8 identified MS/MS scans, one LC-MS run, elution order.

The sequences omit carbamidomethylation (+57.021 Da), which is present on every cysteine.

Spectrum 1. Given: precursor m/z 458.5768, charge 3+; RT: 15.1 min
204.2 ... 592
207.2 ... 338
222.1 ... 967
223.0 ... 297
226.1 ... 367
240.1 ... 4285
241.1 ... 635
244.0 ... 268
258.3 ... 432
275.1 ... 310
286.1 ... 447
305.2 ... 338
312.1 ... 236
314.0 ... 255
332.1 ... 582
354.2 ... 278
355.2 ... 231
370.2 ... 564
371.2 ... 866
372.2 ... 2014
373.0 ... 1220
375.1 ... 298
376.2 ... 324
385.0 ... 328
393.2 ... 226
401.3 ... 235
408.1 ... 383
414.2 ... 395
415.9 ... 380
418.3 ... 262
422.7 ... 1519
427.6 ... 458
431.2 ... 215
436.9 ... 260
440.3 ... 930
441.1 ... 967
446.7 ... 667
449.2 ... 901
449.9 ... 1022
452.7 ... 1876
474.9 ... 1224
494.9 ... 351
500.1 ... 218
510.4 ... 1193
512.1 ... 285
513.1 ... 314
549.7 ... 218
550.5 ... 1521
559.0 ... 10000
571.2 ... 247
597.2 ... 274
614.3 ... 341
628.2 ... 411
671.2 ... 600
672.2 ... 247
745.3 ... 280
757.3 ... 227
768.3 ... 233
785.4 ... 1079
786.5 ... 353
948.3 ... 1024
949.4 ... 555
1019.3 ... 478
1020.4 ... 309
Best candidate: EKPAYNGNKPAGK (firm, 99%)
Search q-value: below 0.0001; Source protein: Cell division protein SepF (sepF, O31728)
Ion assignments: 204.2 is y2; 275.1 is y3; 372.2 is y4; 500.1 is y5; 671.2 is y7; 785.4 is y8; 393.2 is y8^2; 948.3 is y9; 474.9 is y9^2; 1019.3 is y10; 510.4 is y10^2; 559.0 is y11^2; 550.5 is b10^2; 240.1 is b2-H2O; 408.1 is b4-H2O; 571.2 is b5-H2O; 452.7 is precursor-H2O^3; 672.2 is y7 isotope; 786.5 is y8 isotope; 949.4 is y9 isotope; 1020.4 is y10 isotope

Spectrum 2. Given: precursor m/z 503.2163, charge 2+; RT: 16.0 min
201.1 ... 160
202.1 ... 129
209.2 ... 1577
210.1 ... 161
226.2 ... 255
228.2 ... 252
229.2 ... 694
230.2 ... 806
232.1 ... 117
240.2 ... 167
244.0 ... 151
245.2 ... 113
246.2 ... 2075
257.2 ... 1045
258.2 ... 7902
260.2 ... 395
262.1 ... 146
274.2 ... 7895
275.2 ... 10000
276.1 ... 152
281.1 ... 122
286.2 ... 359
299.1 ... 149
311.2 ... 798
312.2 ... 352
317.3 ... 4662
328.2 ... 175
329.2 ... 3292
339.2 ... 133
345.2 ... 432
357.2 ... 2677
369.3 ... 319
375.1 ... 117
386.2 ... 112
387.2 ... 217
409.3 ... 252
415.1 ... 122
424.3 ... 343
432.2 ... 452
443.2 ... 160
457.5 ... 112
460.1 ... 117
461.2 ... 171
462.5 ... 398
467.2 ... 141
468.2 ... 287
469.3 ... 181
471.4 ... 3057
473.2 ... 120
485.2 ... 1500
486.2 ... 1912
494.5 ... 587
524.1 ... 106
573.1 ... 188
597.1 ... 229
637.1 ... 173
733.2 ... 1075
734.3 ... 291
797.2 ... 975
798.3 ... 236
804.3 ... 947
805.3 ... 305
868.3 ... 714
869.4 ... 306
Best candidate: HACLDM(+15.99)SR (good, 90%)
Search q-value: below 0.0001; Source protein: Cyclo(L-leucyl-L-leucyl) synthase (yvmC, O34351)
Ion assignments: 409.3 is y3; 797.2 is y6; 868.3 is y7; 209.2 is b2; 369.3 is b3; 597.1 is b5; 798.3 is y6 isotope; 869.4 is y7 isotope

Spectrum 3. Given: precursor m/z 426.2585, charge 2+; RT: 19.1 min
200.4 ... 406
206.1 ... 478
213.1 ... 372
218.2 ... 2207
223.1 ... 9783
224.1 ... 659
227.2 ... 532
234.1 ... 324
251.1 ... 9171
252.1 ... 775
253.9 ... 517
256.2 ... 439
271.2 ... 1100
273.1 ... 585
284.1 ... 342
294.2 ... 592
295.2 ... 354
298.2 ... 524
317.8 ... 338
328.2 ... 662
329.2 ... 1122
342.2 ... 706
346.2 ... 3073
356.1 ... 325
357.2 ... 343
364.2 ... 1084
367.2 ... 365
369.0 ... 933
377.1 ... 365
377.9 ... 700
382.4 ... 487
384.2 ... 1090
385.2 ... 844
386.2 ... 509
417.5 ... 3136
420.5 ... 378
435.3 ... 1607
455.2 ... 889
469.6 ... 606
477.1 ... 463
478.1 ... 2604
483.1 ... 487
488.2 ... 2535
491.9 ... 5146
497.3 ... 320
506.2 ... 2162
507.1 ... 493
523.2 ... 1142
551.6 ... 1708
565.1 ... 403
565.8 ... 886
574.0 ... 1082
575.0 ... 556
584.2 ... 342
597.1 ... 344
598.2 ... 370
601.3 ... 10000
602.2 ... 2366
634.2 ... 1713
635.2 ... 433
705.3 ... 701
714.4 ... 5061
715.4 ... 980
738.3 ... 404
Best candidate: HLLAAQAK (firm, 99%)
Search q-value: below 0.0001; Source protein: Uncharacterized ABC transporter ATP-binding protein YfmR (yfmR, O06476)
Ion assignments: 218.2 is y2; 346.2 is y3; 488.2 is y5; 601.3 is y6; 714.4 is y7; 251.1 is b2; 364.2 is b3; 435.3 is b4; 506.2 is b5; 634.2 is b6; 705.3 is b7; 328.2 is y3-H2O; 329.2 is y3-NH3; 223.1 is a2; 417.5 is precursor-H2O^2; 507.1 is b5 isotope; 602.2 is y6 isotope; 635.2 is b6 isotope; 715.4 is y7 isotope

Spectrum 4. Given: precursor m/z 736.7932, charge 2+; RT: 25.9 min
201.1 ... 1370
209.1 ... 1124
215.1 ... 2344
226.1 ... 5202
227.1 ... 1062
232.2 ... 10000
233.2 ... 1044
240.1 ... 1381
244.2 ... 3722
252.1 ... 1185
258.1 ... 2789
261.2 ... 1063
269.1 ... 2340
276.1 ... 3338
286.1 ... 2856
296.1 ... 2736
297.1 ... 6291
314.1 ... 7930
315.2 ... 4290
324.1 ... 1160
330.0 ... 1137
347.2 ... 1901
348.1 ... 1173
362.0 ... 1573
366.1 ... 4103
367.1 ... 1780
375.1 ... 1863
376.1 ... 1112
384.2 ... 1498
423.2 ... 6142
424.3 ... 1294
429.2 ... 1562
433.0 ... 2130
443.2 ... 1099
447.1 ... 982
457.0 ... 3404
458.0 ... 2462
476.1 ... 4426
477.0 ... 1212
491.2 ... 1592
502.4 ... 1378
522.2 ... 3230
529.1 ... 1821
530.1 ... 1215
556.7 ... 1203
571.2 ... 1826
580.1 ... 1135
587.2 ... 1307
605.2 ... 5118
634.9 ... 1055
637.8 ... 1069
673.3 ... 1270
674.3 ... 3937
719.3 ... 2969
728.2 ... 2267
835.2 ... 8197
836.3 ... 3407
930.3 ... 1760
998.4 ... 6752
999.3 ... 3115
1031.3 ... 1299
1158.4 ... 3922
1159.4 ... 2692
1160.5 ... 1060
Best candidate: ENACYVMEEDGR (firm, 99%)
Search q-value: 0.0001; Source protein: S-(2-succino)cysteine N-acetyltransferase (scmL, P54951)
Ion assignments: 232.2 is y2; 347.2 is y3; 476.1 is y4; 605.2 is y5; 835.2 is y7; 998.4 is y8; 1158.4 is y9; 244.2 is b2; 215.1 is y2-NH3; 330.0 is y3-NH3; 587.2 is y5-H2O; 226.1 is b2-H2O; 297.1 is b3-H2O; 457.0 is b4-H2O; 447.1 is a4; 719.3 is b6-H2O or y6-NH3; 477.0 is y4 isotope; 836.3 is y7 isotope; 999.3 is y8 isotope; 1159.4 is y9 isotope

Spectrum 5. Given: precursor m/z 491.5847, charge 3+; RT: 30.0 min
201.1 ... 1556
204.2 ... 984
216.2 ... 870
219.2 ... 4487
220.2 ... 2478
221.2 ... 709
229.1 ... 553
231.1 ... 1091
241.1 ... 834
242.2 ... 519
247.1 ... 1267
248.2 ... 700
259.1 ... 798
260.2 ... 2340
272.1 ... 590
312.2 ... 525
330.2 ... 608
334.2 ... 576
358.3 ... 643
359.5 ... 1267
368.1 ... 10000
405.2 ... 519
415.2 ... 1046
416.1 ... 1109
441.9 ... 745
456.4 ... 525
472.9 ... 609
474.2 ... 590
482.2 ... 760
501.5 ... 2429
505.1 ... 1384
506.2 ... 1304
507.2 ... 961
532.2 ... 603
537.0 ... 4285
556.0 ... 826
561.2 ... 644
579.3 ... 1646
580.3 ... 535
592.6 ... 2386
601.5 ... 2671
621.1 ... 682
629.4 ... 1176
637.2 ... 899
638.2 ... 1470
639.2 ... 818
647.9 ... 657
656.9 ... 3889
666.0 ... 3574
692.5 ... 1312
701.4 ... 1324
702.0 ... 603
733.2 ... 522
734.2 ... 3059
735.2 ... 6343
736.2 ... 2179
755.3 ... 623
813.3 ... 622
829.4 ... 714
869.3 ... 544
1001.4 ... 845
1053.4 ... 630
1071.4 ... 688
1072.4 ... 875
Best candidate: AAEEAGDHIYGVIK (firm, 99%)
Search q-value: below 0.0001; Source protein: Polyketide synthase PksN (pksN, O31782)
Ion assignments: 260.2 is y2; 359.5 is y3; 416.1 is y4; 579.3 is y5; 692.5 is y6; 829.4 is y7; 415.2 is y7^2; 472.9 is y8^2; 1001.4 is y9; 501.5 is y9^2; 1072.4 is y10; 537.0 is y10^2; 601.5 is y11^2; 666.0 is y12^2; 701.4 is y13^2; 272.1 is b3; 656.9 is y12-H2O^2; 580.3 is y5 isotope

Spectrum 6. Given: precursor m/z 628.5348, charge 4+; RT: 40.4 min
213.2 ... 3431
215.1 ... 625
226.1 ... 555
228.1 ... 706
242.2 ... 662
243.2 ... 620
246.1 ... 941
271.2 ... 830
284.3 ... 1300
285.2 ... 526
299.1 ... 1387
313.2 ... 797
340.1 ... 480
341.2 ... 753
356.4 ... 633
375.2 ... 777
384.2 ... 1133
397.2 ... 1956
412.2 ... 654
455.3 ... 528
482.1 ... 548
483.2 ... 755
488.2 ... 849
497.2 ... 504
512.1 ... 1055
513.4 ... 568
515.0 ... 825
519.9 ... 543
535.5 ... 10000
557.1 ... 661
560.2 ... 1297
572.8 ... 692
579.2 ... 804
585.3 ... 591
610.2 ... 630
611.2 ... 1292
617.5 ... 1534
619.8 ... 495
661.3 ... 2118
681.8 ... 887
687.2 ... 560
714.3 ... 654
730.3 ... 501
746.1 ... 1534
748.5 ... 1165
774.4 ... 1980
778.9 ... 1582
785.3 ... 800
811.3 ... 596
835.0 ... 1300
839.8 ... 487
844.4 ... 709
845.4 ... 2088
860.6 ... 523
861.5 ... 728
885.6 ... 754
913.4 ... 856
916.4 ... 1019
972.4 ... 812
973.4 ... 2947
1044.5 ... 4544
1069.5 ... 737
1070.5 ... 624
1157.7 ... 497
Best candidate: SEDDLSWGMGAGCNGIIHVHAER (good, 90%)
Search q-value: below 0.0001; Source protein: Probable xanthine dehydrogenase subunit A (pucA, O32147)
Ion assignments: 375.2 is y3; 512.1 is y4; 611.2 is y5; 748.5 is y6; 861.5 is y7; 681.8 is y12^2; 746.1 is y14^2; 811.3 is y15^2; 839.8 is y16^2; 560.2 is b5; 730.3 is y6-H2O; 844.4 is y7-NH3; 535.5 is y15-H2O^3

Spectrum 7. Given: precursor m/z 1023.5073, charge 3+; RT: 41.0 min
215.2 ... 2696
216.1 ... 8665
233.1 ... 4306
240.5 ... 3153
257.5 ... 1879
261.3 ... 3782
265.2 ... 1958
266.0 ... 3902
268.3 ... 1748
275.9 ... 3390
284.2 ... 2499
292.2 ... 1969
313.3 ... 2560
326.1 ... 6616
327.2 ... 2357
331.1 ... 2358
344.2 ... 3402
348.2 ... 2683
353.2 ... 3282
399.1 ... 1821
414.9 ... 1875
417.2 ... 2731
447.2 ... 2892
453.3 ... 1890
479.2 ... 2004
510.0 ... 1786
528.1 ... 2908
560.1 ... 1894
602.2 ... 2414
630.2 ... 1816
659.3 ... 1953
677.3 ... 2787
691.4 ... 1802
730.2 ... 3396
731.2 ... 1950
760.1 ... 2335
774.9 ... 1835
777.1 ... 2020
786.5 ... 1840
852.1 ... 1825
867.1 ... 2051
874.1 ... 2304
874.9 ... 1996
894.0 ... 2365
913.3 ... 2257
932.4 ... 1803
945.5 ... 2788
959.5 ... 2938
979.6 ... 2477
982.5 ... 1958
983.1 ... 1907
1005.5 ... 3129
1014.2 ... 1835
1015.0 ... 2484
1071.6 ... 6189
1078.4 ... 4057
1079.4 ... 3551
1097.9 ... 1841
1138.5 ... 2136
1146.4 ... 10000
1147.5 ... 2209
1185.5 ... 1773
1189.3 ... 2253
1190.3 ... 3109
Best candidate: NTQPYSSPCAGSIFRNPLPNHAGNLVEK (good, 90%)
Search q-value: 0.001; Source protein: UDP-N-acetylenolpyruvoylglucosamine reductase (murB, P18579)
Ion assignments: 275.9 is y2; 602.2 is y5; 659.3 is y6; 730.2 is y7; 1078.4 is y10; 1097.9 is y20^2; 1189.3 is y22^2; 216.1 is b2; 344.2 is b3; 760.1 is b7-H2O; 1146.4 is y21^2 or b11-NH3; 731.2 is y7 isotope

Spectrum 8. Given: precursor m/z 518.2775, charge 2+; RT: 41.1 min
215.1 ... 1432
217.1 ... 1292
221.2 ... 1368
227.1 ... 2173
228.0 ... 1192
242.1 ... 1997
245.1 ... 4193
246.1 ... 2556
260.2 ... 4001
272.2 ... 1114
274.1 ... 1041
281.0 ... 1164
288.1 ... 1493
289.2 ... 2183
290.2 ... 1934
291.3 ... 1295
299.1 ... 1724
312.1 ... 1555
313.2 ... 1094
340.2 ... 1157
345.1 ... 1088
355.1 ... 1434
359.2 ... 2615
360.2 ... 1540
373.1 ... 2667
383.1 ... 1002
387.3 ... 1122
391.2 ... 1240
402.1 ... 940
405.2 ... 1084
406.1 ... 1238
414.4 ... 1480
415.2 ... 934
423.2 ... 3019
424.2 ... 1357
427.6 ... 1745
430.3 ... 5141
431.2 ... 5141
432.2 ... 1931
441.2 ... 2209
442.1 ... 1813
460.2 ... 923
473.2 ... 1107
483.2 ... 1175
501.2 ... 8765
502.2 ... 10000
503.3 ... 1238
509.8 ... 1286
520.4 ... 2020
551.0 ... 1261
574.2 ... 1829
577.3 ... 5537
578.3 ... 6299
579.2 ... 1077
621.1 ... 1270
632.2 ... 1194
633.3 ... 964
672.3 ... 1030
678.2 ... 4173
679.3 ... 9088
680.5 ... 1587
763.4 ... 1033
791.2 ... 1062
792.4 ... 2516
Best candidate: EDITFAALR (firm, 99%)
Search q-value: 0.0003; Source protein: Uncharacterized protein YydD (yydD, Q45598)
Ion assignments: 288.1 is y2; 359.2 is y3; 430.3 is y4; 577.3 is y5; 678.2 is y6; 791.2 is y7; 245.1 is b2; 227.1 is b2-H2O; 441.2 is b4-H2O; 217.1 is a2

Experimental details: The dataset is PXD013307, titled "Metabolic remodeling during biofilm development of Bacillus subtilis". Taxonomy: Bacillus subtilis subsp. subtilis NCIB 3610 = ATCC 6051 = DSM 10. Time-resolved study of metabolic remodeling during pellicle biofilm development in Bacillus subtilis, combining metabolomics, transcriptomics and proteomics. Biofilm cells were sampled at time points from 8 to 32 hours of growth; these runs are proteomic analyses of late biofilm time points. Recorded for this sample: strain: NCIB 3610; material: pellicle biofilm cells; time: 28 h. The peptides result from digestion with trypsin. Which fragmentation method? HCD. MS2 resolution: low (0.5 m/z tolerance).